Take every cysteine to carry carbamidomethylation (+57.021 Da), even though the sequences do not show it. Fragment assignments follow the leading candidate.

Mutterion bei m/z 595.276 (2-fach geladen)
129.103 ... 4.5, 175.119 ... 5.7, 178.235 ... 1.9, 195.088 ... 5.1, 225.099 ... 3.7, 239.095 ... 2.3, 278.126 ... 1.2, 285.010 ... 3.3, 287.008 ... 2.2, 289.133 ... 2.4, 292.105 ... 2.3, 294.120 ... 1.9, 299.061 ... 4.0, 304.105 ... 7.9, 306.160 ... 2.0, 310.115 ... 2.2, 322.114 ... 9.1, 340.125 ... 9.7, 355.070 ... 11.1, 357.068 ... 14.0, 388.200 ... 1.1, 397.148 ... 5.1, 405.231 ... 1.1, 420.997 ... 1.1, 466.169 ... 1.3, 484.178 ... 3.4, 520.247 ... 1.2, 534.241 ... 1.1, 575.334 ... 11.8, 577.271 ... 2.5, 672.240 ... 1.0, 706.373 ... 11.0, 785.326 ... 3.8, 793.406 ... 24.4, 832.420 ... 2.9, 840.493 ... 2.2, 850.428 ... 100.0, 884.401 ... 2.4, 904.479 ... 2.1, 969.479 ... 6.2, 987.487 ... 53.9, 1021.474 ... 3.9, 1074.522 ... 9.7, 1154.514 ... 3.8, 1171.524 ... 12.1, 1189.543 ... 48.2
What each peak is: y1 (175.119); y2 (306.160); y3 (405.231); y5 (575.334); y6 (706.373); y7 (793.406); y8 (850.428); y9 (987.487); y10 (1074.522); b3 (340.125); b4 (397.148); b5 (484.178); b7 (672.240); b8 (785.326); b9 (884.401); y2-NH3 (289.133); y3-NH3 (388.200); y8-H2O (832.420); y9-H2O (969.479); b3-H2O (322.114); b5-H2O (466.169); precursor (1189.543); internal-HG (195.088); internal-SH (225.099)
Peptide call: DSHGSMGLVMR
Assignment confidence: 99%
Other candidates: none found
PTMs: none | Chemical formula: C47H80N16O16S2 | Cleavages seen: 10 of 10 | Protein match: Regulator of chromosome condensation-like (LOC113505125, A0A7E5WT37) | Location: 158-168 | Measured neutral mass: 1188.537 Da | Residues whose order the peaks leave open: none

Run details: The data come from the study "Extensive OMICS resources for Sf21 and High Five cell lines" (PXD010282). Species in the dataset: Spodoptera frugiperda and Trichoplusia ni. The sample was digested using trypsin. Multiply charged fragments may be listed at their singly charged m/z, since the data were charge-deconvoluted.